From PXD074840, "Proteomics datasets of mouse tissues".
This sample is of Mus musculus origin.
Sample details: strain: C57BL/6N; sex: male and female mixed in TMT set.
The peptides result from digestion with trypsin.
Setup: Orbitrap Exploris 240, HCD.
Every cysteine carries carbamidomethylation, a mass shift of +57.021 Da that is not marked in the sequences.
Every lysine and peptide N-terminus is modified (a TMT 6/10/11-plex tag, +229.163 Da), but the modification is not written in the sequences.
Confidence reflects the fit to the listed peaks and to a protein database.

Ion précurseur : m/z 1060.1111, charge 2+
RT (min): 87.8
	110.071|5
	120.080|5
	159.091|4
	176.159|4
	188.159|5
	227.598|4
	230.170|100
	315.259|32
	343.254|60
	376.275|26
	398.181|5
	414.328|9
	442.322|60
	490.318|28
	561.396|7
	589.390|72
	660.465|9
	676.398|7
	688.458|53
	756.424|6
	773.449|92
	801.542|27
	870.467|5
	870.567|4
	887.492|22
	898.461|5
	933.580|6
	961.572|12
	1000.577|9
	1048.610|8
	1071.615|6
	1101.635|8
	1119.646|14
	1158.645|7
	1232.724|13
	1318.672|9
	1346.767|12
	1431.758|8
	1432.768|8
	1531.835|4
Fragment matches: y1 +K = 376.275; y2 +N = 490.318; y3 +W = 676.398; y4 +P = 773.449; y5 +N = 887.492; y6 +L = 1000.577; y7 +A = 1071.615; y8 +S = 1158.645; y9 +C = 1318.672; y10 +L = 1431.758; b1 +I = 343.254; b2 +V = 442.322; b3 +F = 589.390; b4 +V = 688.458; b5 +L = 801.542; b6 +C = 961.572; b7 +S = 1048.610; b8 +A = 1119.646; b9 +L = 1232.724; b10 +N = 1346.767; y4-17 = 756.424; y5-17 = 870.467; b8-18 = 1101.635; a1 = 315.259; a2 = 414.328; a3 = 561.396; a4 = 660.465; a6 = 933.580; internal NPW = 398.181; imm(F) = 120.080; imm(W) = 159.091; whole tag = 230.170; y10 13C = 1432.768
Candidates, best first:
  IVFVLCSALNPWNK - confident
Modifications: only the fixed ones; Calculated monoisotopic mass: 2118.2065 Da; Error: +0.5 ppm; Share of listed intensity explained: 96%; Bonds covered: 13 of 13; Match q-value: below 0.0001; Protein: 4-hydroxyphenylpyruvate dioxygenase (Hpd, P49429); Organism: Mus musculus; Neutral mass: 2118.208 Da